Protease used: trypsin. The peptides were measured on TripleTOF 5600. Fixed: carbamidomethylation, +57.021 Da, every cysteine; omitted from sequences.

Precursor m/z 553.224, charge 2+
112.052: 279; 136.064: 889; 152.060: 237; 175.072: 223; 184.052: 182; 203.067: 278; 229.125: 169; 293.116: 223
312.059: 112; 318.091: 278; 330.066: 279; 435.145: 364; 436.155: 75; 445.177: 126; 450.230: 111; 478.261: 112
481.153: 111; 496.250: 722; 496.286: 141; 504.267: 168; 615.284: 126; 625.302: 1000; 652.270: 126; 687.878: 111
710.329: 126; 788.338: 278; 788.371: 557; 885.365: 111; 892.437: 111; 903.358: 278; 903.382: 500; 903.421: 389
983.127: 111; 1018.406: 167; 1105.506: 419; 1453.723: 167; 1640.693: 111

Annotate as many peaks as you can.
496.250 (y4) | 625.302 (y5 +E) | 788.371 (y6 +Y) | 903.382 (y7 +D) | 1018.406 (y8 +D) | 203.067 (b2 +SD) | 318.091 (b3 +D) | 481.153 (b4 +Y) | 885.365 (y7-H2O) | 175.072 (a2)

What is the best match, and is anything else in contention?
1. SDDYESFSR (confidence 99%)

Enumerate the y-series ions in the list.
y4, y5, y6, y7 and y8.

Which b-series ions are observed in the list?
b2, b3 and b4.